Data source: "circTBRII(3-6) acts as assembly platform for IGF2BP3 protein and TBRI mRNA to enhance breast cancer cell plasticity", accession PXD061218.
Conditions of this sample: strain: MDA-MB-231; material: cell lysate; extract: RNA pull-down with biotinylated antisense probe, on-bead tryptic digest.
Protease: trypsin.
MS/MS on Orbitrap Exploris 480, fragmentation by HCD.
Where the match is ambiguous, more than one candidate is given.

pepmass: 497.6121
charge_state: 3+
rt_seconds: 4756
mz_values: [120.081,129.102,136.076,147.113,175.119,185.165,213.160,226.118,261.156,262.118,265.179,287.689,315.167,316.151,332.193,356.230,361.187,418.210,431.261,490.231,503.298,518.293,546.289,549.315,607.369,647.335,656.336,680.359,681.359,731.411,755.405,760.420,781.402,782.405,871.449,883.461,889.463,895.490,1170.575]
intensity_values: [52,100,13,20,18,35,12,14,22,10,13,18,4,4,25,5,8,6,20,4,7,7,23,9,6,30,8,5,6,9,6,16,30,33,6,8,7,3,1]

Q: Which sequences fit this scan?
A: LKNFVELTDVANK
P(correct): 0.99
Alternative assignments: none found

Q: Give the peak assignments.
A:
imm(F)	120.081
y1-H2O	129.102
y1	147.113
y2	261.156
internal NF	262.118
y3-NH3	315.167
internal TDV	316.151
y3	332.193
b3	356.230
internal NFV	361.187
y4	431.261
internal NFVE	490.231
b4	503.298
y5	546.289
y6	647.335
b6	731.411
y7	760.420
y8-H2O	871.449
y8	889.463

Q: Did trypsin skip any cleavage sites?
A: The count is 1, after K2.

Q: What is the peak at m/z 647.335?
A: m/z 647.335 represents y6, namely the last 6 residues (TDVANK), charge 1+.